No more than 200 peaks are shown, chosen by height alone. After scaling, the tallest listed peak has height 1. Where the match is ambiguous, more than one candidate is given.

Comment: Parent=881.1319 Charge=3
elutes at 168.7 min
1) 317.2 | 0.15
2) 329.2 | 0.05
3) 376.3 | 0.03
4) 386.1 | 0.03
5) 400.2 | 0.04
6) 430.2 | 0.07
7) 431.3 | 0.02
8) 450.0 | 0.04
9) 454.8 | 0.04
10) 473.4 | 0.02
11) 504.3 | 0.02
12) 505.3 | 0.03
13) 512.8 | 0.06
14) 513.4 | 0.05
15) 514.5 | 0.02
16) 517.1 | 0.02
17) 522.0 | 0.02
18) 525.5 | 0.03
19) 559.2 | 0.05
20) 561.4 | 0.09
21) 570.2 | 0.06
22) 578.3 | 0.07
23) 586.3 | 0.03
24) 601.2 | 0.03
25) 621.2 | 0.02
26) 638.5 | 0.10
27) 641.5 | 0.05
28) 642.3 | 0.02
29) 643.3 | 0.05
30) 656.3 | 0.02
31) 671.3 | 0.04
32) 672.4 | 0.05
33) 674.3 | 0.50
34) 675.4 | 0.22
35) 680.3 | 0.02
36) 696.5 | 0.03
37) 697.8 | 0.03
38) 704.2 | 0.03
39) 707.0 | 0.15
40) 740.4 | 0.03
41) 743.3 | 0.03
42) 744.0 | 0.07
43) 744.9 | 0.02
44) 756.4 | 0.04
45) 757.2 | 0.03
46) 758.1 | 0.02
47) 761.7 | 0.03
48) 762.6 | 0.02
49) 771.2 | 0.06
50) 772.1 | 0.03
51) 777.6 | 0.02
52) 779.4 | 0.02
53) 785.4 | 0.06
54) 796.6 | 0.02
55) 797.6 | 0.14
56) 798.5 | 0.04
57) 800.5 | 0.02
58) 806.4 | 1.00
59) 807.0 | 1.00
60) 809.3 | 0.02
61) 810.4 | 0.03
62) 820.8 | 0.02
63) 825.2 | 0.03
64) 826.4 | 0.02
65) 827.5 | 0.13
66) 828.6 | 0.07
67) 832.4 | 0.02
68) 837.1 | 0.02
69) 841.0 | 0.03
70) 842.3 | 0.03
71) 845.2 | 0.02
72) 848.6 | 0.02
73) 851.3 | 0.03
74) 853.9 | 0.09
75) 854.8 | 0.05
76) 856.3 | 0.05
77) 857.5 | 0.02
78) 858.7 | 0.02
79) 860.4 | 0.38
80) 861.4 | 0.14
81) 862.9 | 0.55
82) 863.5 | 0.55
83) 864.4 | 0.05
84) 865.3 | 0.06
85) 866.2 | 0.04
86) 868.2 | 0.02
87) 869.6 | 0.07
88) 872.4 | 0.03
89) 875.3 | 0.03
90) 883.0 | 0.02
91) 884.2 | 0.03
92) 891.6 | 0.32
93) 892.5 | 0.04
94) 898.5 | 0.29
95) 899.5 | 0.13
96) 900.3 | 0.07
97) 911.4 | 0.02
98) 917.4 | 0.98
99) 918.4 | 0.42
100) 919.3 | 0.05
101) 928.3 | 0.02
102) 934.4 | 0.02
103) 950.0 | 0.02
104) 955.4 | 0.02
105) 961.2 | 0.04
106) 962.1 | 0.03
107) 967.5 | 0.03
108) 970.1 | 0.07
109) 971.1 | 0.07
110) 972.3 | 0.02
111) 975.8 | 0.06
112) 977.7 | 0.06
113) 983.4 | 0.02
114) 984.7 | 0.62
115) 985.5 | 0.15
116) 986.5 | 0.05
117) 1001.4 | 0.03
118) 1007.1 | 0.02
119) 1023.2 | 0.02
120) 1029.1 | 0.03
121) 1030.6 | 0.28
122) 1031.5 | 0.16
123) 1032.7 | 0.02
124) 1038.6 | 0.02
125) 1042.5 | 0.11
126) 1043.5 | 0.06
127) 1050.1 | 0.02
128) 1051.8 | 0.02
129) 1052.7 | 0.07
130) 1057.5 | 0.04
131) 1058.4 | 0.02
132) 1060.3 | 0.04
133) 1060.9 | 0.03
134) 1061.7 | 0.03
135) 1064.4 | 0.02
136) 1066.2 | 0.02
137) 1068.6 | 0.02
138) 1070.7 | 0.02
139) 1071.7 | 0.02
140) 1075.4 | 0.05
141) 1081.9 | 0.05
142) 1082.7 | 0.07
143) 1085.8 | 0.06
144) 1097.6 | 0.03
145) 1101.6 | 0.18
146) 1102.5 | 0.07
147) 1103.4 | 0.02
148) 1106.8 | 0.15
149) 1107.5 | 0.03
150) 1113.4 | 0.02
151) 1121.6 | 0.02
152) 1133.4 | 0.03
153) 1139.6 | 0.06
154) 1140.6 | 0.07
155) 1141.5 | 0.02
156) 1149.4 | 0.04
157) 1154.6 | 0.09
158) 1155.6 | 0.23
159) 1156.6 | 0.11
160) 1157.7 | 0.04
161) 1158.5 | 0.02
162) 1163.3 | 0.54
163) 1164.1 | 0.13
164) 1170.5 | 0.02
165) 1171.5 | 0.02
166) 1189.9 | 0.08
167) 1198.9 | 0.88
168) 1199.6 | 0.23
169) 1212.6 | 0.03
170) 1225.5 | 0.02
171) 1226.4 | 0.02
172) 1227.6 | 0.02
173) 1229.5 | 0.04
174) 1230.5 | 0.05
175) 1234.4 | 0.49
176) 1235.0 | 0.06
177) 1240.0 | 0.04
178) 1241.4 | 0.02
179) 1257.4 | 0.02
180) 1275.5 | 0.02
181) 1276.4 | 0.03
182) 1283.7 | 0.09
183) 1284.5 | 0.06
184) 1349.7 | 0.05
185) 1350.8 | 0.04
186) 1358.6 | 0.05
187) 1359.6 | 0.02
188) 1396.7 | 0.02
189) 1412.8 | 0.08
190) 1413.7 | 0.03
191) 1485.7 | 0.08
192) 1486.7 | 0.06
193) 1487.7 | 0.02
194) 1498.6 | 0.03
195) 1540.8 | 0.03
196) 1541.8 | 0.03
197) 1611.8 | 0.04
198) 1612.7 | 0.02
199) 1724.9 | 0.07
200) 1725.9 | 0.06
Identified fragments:
y_3 +AAR 317.2
y_4 +L 430.2
y_5 +E 559.2
y_6 +D 674.3
y_7 +W 860.4
y_8 +G 917.4
y_9 +L 1030.6
y_10 +A 1101.6
y_11 +Q 1229.5
y_12 +E 1358.6
b_1 +(tmt)-V 329.2
b_2 +A 400.2
b_3 +L 513.4
b_4 +Q 641.5
b_5 +D 756.4
b_6 +A 827.5
b_7 +A 898.5
b_10 +SGL 1155.6
b_11 +Q 1283.7
b_12 +E 1412.8
b_12++ 707.0
b_13 +Q 1540.8
b_14 +A 1611.8
b_14++ 806.4
b_15 +L 1724.9
b_15++ 863.5
b_16++ +G 891.6
b_17++ +W 984.7
b_19++ +DE 1106.8
b_20++ +L 1163.3
b_21++ +A 1198.9
b_22++ +A 1234.4
b_8-H2O 967.5
b_14-H2O++ 797.6
b_15-H2O++ 853.9
b_9 or b_18++ 1042.5
b_20-H2O++ or b_20-NH3++ 1154.6
y_4 13C 431.3
b_3 13C 514.5
b_4 13C 642.3
y_6 13C 675.4
b_6 13C 828.6
y_7 13C 861.4
b_7 13C 899.5
y_8 13C 918.4
y_9 13C 1031.5
y_10 13C 1102.5
b_10 13C 1156.6
b_11 13C 1284.5
y_12 13C 1359.6
b_12 13C 1413.7
b_13 13C 1541.8
b_14 13C 1612.7
b_15 13C 1725.9
First choice: (tmt)-VALQDAASGLQEQALGWDELAAR (0.99)
Modified residues: a TMT 6/10/11-plex tag on the N-terminus; Elemental formula: C112[13C]4H186N31[15N]O38; Matched intensity: 60%; Cleavages seen: 20 of 22; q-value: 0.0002; Organism: Homo sapiens; Precursor neutral mass: 2640.374 Da

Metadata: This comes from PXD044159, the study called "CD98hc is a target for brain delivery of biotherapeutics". This sample is of Homo sapiens origin. Enzyme: trypsin. Fragmentation: CID; instrument: Orbitrap Fusion. Fragment tolerance: 0.5 m/z.